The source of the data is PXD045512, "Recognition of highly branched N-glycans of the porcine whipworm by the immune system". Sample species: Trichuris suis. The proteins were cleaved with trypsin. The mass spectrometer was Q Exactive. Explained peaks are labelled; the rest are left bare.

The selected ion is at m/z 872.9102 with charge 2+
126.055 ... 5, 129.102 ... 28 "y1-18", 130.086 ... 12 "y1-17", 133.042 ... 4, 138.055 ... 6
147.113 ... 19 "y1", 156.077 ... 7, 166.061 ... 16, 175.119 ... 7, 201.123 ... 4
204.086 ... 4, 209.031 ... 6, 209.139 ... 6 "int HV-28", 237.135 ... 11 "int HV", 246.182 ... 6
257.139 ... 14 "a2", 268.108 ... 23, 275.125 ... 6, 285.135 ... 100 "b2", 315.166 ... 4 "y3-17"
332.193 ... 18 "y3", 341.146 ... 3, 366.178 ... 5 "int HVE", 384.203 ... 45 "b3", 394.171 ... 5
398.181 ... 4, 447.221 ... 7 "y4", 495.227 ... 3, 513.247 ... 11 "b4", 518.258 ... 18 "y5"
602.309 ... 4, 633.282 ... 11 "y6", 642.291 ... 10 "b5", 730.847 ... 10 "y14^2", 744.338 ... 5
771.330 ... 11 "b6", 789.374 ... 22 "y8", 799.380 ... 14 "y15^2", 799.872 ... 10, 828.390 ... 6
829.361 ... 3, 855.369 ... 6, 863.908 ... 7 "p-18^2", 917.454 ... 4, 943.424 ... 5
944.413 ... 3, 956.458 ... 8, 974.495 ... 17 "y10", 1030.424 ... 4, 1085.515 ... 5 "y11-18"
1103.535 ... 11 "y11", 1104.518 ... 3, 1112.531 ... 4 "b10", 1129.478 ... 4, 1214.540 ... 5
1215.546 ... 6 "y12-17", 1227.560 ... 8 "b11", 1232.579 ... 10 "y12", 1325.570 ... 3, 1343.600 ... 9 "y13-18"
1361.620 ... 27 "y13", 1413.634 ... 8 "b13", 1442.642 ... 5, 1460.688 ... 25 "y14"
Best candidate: FHVEEEGKGVDAN(deam)GQK
ID confidence: 99%
Runners-up: none close
Mods: deamidation on N13
Error: -0.3 ppm
Matched intensity: 73%
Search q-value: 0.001